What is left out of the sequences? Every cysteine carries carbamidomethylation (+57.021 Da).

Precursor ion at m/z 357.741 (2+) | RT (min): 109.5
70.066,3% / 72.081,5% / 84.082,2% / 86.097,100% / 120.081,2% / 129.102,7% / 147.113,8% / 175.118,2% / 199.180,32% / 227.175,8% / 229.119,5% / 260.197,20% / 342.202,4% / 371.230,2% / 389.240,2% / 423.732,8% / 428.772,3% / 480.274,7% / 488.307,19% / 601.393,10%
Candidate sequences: {"LLSGLVI": "probable, 85%"}
PTMs: none
Chemical formula: C34H63N7O9
Cleavages seen: 3 of 6
Stretches of unproven order: S3-G4, L5-I7
Ions assigned:
- 86.097: imm(L/I)
- 199.180: a2
- 488.307: y5
- 601.393: y6
- 227.175: b2
- 72.081: imm(V)
- 371.230: b4

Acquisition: organism=Pseudomonas putida KT2440. Digestion enzyme: trypsin. Instrument | LTQ Orbitrap XL.